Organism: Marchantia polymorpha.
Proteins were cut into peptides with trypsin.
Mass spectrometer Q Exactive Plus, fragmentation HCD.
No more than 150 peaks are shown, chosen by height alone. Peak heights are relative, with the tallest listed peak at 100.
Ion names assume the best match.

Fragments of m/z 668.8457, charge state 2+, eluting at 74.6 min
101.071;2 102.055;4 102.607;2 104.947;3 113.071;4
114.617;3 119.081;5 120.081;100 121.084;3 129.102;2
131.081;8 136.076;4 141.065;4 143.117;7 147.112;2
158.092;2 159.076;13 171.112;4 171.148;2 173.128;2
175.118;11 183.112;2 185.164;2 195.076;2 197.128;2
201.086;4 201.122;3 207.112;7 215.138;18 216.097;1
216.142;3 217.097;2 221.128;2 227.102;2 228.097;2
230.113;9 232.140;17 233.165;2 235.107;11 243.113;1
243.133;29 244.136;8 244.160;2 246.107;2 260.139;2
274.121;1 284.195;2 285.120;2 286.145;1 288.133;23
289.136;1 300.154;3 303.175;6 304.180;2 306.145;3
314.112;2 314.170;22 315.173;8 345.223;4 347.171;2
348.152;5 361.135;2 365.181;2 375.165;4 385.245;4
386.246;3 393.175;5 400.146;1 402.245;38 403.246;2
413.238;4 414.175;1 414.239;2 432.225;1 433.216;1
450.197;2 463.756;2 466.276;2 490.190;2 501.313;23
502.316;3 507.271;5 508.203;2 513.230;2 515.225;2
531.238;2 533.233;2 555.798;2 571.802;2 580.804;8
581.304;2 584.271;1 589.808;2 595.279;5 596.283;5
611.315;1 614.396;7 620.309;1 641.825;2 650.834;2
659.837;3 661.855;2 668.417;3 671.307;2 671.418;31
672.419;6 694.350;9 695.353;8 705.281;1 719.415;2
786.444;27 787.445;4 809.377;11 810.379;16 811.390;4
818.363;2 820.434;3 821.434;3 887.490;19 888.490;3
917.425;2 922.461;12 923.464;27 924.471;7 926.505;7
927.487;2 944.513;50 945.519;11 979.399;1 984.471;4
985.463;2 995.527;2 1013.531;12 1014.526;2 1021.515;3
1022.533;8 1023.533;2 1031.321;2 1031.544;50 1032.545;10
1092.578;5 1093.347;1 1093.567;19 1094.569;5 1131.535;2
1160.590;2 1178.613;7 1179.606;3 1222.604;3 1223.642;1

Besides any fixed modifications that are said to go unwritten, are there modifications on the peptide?
None.

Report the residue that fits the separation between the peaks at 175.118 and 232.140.
The step is 57.022; glycine (G) has residue mass 57.021 and matches it.

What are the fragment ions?
ion	m/z
y1 +R	175.12
y2 +G	232.14
y3 +L	345.22
y4 +G	402.25
y5 +V	501.31
y6 +L	614.40
y7 +G	671.42
y8 +D	786.44
y9 +T	887.49
y10 +G	944.51
y11 +S	1031.54
y12 +F	1178.61
y12^2	589.81
b2 +GT	159.08
b3 +F	306.15
b4 +S	393.18
b5 +G	450.20
y1-NH3	158.09
y10-H2O	926.51
y10-NH3	927.49
y10-H2O^2	463.76
y11-H2O	1013.53
y11-H2O^2	507.27
y12-H2O^2	580.80
b2-H2O	141.07
b3-H2O	288.13
b4-H2O	375.17
b6-H2O	533.23
b8-H2O	705.28
b9-H2O	818.36
b10-H2O	917.43
a2	131.08
a4	365.18
parent-H2O^2	659.84
int. GL-CO	143.12
int. GL	171.11
int. FS-CO	207.11
int. FS-H2O	217.10
int. SGT-H2O	228.10
int. FS	235.11
int. SGT	246.11
int. SGTD	361.14
immonium F	120.08
immonium F 13C	121.08
b3-H2O 13C	289.14
y4 13C	403.25
y5 13C	502.32
y12-H2O^2 13C	581.30
y7 13C	672.42
y8 13C	787.45
y9 13C	888.49
y10 13C	945.52
y11-H2O 13C	1014.53
y11 13C	1032.55
y12 13C	1179.61

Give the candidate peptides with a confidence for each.
1) GTFSGTDGLVGLGR (99%)

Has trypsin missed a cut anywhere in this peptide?
No, none.

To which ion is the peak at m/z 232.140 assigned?
The ion y2 gives the peak at m/z 232.140; it corresponds to the last 2 residues (GR), charge 1+.